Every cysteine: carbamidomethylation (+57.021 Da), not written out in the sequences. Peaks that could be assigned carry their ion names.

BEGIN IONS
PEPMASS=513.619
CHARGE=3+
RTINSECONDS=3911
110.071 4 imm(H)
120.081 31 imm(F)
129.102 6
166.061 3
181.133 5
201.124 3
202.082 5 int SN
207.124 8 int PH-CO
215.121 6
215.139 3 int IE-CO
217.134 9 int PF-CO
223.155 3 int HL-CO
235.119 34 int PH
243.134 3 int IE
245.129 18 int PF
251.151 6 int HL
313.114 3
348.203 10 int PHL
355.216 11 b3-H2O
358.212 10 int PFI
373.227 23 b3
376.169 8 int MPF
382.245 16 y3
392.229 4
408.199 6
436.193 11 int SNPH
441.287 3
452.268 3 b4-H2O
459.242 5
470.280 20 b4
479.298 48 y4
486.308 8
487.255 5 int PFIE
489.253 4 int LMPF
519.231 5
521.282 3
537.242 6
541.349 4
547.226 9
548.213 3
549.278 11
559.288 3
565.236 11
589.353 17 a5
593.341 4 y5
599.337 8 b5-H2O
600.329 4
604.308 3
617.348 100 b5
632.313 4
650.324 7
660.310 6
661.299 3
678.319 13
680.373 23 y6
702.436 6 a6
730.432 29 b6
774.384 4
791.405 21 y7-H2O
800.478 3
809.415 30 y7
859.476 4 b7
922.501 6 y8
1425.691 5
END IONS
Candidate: KLMPFIESNPHLL (0.99)
Modifications: none; Elemental formula: C72H115N17O18S; Calculated mass: 1537.8327 Da; Backbone bonds with an ion: 8 of 12; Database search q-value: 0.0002; Observed mass: 1537.835 Da; Specificity: one end was not made by the enzyme

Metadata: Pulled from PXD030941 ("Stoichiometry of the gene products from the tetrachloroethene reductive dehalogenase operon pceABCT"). Protein digestion was performed with trypsin. What were the spectra measured on? Orbitrap Exploris 480.